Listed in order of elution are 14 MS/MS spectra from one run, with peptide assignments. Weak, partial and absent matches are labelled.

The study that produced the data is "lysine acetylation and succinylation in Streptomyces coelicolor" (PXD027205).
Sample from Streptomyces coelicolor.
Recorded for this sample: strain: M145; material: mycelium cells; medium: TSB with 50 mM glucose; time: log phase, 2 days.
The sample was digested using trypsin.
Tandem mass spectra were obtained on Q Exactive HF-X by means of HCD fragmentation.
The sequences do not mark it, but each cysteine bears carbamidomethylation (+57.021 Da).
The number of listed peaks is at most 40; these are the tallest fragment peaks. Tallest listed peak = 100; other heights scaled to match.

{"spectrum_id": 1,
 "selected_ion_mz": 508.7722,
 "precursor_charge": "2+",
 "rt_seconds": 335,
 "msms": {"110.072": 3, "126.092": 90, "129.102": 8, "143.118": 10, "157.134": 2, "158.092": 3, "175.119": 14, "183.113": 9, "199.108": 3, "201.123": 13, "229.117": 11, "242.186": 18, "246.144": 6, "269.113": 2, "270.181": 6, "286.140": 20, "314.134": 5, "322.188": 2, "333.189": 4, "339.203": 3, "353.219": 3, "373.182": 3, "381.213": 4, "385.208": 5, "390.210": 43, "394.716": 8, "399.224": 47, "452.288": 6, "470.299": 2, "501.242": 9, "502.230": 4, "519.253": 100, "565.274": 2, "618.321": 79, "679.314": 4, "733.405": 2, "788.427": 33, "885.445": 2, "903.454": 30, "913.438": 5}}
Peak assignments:
ion	m/z
y1 +R	175.119
y3 +SA	333.189
y4 +G	390.210
y5 +E	519.253
y6 +V	618.321
y7 +K[Acetyl]	788.427
y7++	394.716
y8 +D	903.454
b2 +LD	229.117
b3 +K[Acetyl]	399.224
y1-NH3	158.092
y4-NH3	373.182
y5-H2O	501.242
y5-NH3	502.230
y8-H2O	885.445
b3-H2O	381.213
a2	201.123
int K[Acetyl]V-CO	242.186
int K[Acetyl]V	270.181
int DK[Acetyl]	286.140
int DK[Acetyl]V	385.208
Imm-K(ac)-NH3	126.092
Imm-K(ac)	143.118
Ranking:
1. LDK[Acetyl]VEGSAR [secure]
Mass error: +0.0 ppm
Taxon: Streptomyces coelicolor
Order not shown by the fragments: S7-A8

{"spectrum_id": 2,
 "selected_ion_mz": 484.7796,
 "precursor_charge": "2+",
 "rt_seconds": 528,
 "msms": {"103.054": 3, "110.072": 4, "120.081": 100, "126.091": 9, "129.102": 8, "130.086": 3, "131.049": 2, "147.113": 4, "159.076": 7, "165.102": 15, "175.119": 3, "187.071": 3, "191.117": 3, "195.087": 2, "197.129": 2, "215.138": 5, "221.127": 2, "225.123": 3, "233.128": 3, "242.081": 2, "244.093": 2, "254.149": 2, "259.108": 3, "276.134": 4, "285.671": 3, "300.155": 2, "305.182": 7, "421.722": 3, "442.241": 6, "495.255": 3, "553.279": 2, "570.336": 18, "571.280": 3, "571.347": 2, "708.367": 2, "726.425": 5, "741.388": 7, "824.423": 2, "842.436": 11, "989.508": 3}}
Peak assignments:
ion	m/z
y1 +R	175.119
y4 +PK[Acetyl]Q	570.336
y4++	285.671
y6 +GV	726.425
b3 +ELG	300.155
b2-H2O	225.123
a2	215.138
Imm-K(ac)-NH3	126.091
Ranking:
1. ELGVPK[Acetyl]QR [favoured]

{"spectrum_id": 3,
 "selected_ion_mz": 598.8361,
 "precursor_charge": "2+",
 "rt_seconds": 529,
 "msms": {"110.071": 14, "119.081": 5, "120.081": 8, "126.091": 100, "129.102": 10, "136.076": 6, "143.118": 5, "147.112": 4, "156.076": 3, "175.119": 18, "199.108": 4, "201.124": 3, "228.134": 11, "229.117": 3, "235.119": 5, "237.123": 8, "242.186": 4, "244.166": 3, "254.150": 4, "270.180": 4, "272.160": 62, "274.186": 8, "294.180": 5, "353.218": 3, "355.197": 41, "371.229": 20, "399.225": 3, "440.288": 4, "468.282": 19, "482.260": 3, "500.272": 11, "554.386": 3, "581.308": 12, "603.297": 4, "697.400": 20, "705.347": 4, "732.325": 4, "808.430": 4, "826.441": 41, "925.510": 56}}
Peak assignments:
ion	m/z
y1 +R	175.119
y6	697.400
y7 +E	826.441
y8 +V	925.510
b2 +TK[Acetyl]	272.160
b3 +V	371.229
b4 +E	500.272
y5-NH3	581.308
y7-H2O	808.430
b2-H2O	254.150
b3-H2O	353.218
b4-H2O	482.260
a2	244.166
int VE-CO	201.124
int VE	229.117
int K[Acetyl]V-CO	242.186
int K[Acetyl]V	270.180
int VPP	294.180
int K[Acetyl]VE	399.225
Imm-K(ac)-NH3	126.091
Imm-K(ac)	143.118
Ranking:
1. TK[Acetyl]VEVPPQTR [probable]
Mass error: +1.3 ppm
Taxon: Streptomyces coelicolor
Order not shown by the fragments: T1-K2, V5-T9

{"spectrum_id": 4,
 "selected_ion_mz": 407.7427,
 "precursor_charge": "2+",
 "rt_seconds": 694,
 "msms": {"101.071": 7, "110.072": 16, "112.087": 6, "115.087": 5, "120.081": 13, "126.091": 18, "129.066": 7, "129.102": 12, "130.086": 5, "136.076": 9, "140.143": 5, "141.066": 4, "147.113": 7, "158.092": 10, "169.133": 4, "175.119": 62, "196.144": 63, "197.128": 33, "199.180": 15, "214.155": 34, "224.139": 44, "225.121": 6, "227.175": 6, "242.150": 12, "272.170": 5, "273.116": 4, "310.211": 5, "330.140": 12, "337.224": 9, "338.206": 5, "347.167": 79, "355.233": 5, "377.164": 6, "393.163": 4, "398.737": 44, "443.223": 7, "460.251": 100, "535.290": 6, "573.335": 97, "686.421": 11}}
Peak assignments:
ion	m/z
y1 +R	175.119
y3 +GD	347.167
y4 +I	460.251
y5 +I	573.335
y6 +L	686.421
b2 +QL	242.150
b3 +I	355.233
y1-NH3	158.092
y2-NH3	273.116
y3-NH3	330.140
y4-NH3	443.223
b2-H2O	224.139
b2-NH3	225.121
b3-H2O	337.224
b3-NH3	338.206
a1	101.071
a2	214.155
precursor-H2O++	398.737
int LI-CO	199.180
int LI	227.175
Imm-R-NH3	112.087
Ranking:
1. QLIIGDR [probable]
Mass error: -0.0 ppm
Taxon: Streptomyces coelicolor
Order not shown by the fragments: G5-D6

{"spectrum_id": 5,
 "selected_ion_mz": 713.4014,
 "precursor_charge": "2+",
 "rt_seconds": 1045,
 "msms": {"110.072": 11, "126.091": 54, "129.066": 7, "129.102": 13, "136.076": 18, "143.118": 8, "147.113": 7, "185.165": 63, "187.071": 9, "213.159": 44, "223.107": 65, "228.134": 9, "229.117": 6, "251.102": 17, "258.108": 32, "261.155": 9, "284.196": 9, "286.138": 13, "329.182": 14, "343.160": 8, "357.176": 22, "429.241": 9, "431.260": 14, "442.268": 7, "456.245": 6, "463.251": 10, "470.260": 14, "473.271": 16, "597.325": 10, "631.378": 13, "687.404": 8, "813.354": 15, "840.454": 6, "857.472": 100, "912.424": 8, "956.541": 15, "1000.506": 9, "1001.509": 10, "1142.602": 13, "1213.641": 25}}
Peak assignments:
ion	m/z
y1 +K	147.113
y7	857.472
y7++	429.241
y8 +V	956.541
y10 +GE	1142.602
y11 +A	1213.641
b2 +IV	213.159
b3 +A	284.196
b5 +GE	470.260
y1-H2O	129.102
a2	185.165
a5	442.268
int AG	129.066
int GE	187.071
int VAG	228.134
int EV	229.117
int AGE	258.108
int K[Acetyl]D	286.138
int NTL	329.182
int VAGE	357.176
Imm-K(ac)-NH3	126.091
Imm-K(ac)	143.118
Ranking:
1. IVAGEVPNTLK[Acetyl]DK [probable]
Mass error: +0.5 ppm
Taxon: Streptomyces coelicolor
Order not shown by the fragments: I1-V2, G4-E5, P7-D12

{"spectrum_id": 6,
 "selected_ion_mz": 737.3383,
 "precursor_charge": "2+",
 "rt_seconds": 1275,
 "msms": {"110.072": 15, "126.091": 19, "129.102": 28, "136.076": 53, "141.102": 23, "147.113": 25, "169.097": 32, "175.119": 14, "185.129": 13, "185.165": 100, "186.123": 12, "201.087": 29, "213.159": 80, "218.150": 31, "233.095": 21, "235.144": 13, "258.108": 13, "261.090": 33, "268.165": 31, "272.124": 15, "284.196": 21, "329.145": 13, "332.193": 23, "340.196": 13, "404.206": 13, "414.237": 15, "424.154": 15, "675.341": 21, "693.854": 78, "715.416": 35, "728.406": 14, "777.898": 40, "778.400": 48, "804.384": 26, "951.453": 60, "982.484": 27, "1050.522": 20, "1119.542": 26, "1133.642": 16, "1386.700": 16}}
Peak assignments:
ion	m/z
y1 +R	175.119
y6	675.341
y7 +E	804.384
y8 +F	951.453
y9 +V	1050.522
b2 +EM	261.090
b3 +Y	424.154
a2	233.095
Imm-K(ac)-NH3	126.091
Imm-Y	136.076
Ranking:
1. EMYVFETK[Acetyl]GGDR [probable]
Mass error: +1.0 ppm
Taxon: Streptomyces coelicolor
Order not shown by the fragments: E1-M2, T7-D11

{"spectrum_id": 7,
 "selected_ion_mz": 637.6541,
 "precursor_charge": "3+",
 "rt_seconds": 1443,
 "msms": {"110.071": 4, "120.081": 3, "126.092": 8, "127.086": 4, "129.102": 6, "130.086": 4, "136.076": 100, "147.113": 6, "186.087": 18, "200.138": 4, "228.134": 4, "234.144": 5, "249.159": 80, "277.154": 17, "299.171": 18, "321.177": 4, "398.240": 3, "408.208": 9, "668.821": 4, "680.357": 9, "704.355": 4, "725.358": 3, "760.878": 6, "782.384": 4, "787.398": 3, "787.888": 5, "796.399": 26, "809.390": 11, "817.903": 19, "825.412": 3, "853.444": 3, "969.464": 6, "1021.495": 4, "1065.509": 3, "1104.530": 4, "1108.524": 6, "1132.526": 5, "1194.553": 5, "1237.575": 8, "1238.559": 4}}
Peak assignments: -
Ranking: none found

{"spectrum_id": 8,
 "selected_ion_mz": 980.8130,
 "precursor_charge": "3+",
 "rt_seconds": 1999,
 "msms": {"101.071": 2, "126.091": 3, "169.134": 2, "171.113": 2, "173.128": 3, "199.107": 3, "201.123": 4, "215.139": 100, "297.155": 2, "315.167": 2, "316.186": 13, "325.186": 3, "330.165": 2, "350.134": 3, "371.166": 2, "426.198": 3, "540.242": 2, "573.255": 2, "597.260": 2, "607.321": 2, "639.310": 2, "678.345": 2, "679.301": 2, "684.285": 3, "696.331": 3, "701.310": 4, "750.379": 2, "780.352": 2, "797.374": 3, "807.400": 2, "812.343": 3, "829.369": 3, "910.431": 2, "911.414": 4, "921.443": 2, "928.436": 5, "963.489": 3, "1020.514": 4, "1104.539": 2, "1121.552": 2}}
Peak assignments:
ion	m/z
y2 +PV	215.139
y3 +T	316.186
y18++	963.489
b2 +SL	201.123
b3 +E	330.165
b5 +EN	573.255
b6 +Q	701.310
b7 +Q	829.369
b8 +V	928.436
b6-NH3	684.285
b7-NH3	812.343
b8-H2O	910.431
b8-NH3	911.414
a2	173.128
int TP-CO	171.113
int TP	199.107
int PQA	297.155
int QVS	315.167
int GPK[Acetyl]	325.186
int SFD	350.134
int NQQ	371.166
int PQAE	426.198
int PQAEN	540.242
int PQAENV	639.310
Imm-Q	101.071
Imm-K(ac)-NH3	126.091
Ranking:
1. SLEENQQVSFDVTQGPK[Acetyl]GPQAENVTPV [probable]
Mass error: +0.8 ppm
Taxon: Streptomyces coelicolor
Order not shown by the fragments: S1-L2, E4-N5, F10-V24, P26-V27

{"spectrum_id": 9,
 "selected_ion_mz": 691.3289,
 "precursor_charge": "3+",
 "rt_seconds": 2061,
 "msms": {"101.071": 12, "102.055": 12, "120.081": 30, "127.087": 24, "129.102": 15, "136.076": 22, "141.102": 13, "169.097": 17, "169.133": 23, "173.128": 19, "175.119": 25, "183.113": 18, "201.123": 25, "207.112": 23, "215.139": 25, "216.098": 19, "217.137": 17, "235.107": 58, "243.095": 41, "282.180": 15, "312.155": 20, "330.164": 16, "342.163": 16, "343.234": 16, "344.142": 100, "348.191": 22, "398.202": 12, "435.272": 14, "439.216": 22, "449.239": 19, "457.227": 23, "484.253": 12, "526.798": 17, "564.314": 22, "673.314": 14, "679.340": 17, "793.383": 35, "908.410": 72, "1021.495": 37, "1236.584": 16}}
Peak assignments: -
Ranking: none found

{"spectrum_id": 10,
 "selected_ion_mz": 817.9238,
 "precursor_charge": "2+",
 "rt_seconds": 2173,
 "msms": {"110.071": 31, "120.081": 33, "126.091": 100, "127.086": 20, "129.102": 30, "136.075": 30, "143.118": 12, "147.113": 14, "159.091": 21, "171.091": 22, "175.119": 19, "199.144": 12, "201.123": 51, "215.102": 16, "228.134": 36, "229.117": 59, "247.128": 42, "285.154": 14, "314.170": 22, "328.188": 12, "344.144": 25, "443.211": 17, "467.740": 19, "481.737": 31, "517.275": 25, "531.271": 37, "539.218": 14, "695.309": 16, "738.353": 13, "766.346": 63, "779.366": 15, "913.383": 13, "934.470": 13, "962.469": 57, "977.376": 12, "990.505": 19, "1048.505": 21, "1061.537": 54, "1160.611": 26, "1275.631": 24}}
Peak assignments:
ion	m/z
y2 +DL	247.128
b2 +GK[Acetyl]	228.134
b3 +G	285.154
b7	695.309
b8 +A	766.346
b10 +PV	962.469
b10++	481.737
b11 +V	1061.537
b11++	531.271
b12 +V	1160.611
b13 +D	1275.631
y2-H2O	229.117
a8	738.353
a10	934.470
int VV	199.144
int VD	215.102
int VVD	314.170
int VDL	328.188
int DLD	344.144
int VDLD	443.211
Imm-H	110.071
Imm-K(ac)-NH3	126.091
Imm-K(ac)	143.118
Ranking:
1. GK[Acetyl]GASDHAPVVVDLDL [secure]
Mass error: +1.2 ppm
Taxon: Streptomyces coelicolor
Order not shown by the fragments: G1-K2, A4-H7, P9-V10, D15-L16

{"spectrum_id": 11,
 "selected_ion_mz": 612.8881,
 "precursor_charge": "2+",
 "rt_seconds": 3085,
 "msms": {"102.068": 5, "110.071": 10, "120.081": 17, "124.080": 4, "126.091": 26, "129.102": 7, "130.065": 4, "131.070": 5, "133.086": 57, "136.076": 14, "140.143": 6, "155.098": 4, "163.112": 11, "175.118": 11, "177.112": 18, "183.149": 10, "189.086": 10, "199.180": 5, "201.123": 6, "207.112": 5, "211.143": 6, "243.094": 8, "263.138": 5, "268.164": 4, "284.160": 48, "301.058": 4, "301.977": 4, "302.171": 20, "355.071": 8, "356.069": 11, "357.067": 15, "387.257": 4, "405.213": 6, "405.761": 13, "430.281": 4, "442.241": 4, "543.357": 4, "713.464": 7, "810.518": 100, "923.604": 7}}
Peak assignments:
ion	m/z
y1 +R	175.118
y4 +AAL	430.281
y5 +L	543.357
y7 +GL	713.464
y8 +P	810.518
y8++	405.761
y9 +L	923.604
b2 +TS	189.086
b3 +L	302.171
b3-H2O	284.160
int LP-CO	183.149
int SL	201.123
int LP	211.143
int LPG	268.164
Ranking:
1. TSLLPGLLAALR [secure]
Mass error: +1.2 ppm
Taxon: Streptomyces coelicolor
Order not shown by the fragments: T1-S2, G6-L7, A9-L11

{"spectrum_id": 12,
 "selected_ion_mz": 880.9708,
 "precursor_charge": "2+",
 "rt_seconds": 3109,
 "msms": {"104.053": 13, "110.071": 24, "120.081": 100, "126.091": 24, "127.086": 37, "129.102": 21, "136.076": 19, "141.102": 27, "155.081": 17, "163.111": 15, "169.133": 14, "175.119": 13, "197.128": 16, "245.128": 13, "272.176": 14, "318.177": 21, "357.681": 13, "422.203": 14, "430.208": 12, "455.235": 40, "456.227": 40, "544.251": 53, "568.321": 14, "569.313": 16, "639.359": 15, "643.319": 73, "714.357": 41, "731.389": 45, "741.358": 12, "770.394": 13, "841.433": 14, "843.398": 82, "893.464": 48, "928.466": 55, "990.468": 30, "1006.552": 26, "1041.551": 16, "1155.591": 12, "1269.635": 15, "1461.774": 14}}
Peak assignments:
ion	m/z
y1 +R	175.119
y7	893.464
y8 +I	1006.552
y12	1461.774
y12++	731.389
a2	272.176
int PGMK[Acetyl]	456.227
int PGMK[Acetyl]I	569.313
Imm-M	104.053
Imm-F	120.081
Imm-K(ac)-NH3	126.091
Ranking:
1. LWPGMK[Acetyl]IGQLCLFR [favoured]

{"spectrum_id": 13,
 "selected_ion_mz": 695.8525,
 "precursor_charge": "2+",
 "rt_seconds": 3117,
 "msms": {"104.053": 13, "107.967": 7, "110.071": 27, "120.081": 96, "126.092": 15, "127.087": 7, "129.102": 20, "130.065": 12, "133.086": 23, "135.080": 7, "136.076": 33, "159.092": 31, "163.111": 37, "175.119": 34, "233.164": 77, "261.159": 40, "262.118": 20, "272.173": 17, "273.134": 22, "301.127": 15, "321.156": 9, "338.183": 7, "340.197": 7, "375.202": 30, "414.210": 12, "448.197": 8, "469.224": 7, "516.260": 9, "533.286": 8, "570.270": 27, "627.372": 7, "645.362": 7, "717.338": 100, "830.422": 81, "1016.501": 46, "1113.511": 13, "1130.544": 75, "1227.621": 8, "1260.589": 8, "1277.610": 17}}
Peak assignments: -
Ranking: no confident match

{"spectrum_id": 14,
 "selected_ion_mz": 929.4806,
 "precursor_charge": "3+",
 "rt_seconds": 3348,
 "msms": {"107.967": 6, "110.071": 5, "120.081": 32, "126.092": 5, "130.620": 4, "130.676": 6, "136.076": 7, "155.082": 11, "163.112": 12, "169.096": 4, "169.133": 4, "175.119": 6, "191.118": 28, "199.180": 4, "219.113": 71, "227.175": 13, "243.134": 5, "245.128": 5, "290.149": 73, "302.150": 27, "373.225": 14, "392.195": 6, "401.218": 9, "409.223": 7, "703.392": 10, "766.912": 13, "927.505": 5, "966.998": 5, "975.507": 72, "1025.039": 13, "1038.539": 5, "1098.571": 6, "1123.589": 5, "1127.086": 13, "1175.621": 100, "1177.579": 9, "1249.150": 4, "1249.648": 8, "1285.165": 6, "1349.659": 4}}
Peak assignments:
ion	m/z
y1 +R	175.119
y6	703.392
y11	1349.659
y16++	975.507
y17++ +V	1025.039
y18++ +F	1098.571
y19++ +G	1127.086
y20++ +P	1175.621
y21++ +F	1249.150
b2 +AF	219.113
b3 +A	290.149
y16-NH3++	966.998
a2	191.118
int PG	155.082
int PA	169.096
int FP	245.128
int FPG	302.150
int PGFV	401.218
Imm-F	120.081
Imm-K(ac)-NH3	126.092
Imm-Y	136.076
y21++ isotope	1249.648
Ranking:
1. AFAFPGFVPAYIRPLFCEGK[Acetyl]GPFR [probable]
Mass error: -0.1 ppm
Taxon: Streptomyces coelicolor
Order not shown by the fragments: A1-F2, P9-R13, P14-E18, G19-F23